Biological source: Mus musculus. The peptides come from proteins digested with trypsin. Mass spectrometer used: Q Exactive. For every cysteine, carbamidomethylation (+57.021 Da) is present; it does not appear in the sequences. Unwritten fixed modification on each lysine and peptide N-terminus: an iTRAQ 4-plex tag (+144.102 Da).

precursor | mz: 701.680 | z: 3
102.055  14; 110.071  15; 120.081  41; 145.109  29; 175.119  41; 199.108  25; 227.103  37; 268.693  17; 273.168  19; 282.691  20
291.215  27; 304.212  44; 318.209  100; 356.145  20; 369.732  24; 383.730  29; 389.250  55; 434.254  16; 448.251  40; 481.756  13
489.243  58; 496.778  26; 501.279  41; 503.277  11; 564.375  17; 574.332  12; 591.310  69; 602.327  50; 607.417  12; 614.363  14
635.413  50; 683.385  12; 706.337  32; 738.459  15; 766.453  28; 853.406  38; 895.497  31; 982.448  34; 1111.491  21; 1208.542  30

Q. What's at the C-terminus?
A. R (arginine).

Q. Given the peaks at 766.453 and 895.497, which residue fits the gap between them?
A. The gap comes to 129.044. The residue that fits is glutamate (E), residue mass 129.043.

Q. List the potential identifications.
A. {"KFAMEPEEFDSDTLR": "very strong, 99%"}

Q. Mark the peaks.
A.
b3^2 318.209
y5 591.310
y3 389.250
b3 635.413
imm. F 120.081
y1 175.119
b5^2 448.251
y7 853.406
int EP 227.103
y8 982.448
y6 706.337
b5 895.497
y10 1208.542
b4^2 383.730
whole tag 145.109
b4 766.453
b6^2 496.778
int EP-CO 199.108
y9 1111.491
b2^2 282.691
int EPE 356.145
b2 564.375
a4 738.459
imm. E 102.055
a3 607.417

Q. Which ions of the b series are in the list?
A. b2, b3, b4, b5 and b6.

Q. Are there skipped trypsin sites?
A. The peptide has 1, after K1.

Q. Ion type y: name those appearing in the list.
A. y1, y3, y5, y6, y7, y8, y9 and y10.

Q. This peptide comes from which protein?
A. Protein disulfide-isomerase A4 (Pdia4, P08003), residues 478 to 492.